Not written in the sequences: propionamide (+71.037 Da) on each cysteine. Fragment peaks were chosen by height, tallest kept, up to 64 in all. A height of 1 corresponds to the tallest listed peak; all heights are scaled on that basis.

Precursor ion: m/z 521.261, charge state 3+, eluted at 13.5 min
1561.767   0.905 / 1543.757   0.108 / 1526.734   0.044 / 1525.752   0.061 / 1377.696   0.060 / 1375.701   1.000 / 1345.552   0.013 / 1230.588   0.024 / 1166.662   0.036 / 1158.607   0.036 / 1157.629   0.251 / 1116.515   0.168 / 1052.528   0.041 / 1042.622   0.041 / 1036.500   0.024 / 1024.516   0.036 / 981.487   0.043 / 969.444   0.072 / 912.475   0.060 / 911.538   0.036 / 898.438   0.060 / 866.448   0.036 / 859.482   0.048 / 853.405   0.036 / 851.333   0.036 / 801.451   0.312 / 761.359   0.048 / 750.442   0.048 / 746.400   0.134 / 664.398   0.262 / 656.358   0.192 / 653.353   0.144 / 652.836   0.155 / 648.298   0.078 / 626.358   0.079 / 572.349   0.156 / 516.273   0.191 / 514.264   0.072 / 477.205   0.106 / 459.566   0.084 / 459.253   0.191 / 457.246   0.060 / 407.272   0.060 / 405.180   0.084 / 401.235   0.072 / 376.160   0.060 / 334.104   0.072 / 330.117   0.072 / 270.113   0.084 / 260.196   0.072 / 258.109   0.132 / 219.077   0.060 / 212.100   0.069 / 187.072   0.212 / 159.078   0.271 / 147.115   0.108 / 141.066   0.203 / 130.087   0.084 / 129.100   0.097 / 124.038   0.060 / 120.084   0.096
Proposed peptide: GEAM(+15.99)DLQHGSLFLK (secure, 99%)
PTMs: oxidation on M4 | Molecular formula: C68H108N18O22S | Calculated mass: 1560.7606 Da | Intensity explained: 53% | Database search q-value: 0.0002 | From protein: L-lactate dehydrogenase (ldha, A0A8C4EFY2) | Location: 68-81 | Organism: Dicentrarchus labrax | Neutral mass: 1560.761 Da | Residues the ladder does not order: G1-E2, L6-Q7, G9-L11
Annotated peaks:
y1-NH3 130.087
y1 147.115
a2 159.078
b2 187.072
b3 258.109
y2 260.196
int(AM(+15.99)D) 334.104
y7++ 401.235
y3 407.272
y11++ 652.836
y6 664.398
y7 801.451
y9 1042.622
y10 1157.629
y12 1375.701
p 1561.767

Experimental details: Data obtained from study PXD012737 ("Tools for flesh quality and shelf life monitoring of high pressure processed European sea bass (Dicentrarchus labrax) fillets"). The sample was sourced from Dicentrarchus labrax. Conditions of this sample: run type: pooled QC. The peptides come from proteins digested with trypsin. Instrument: TripleTOF 5600.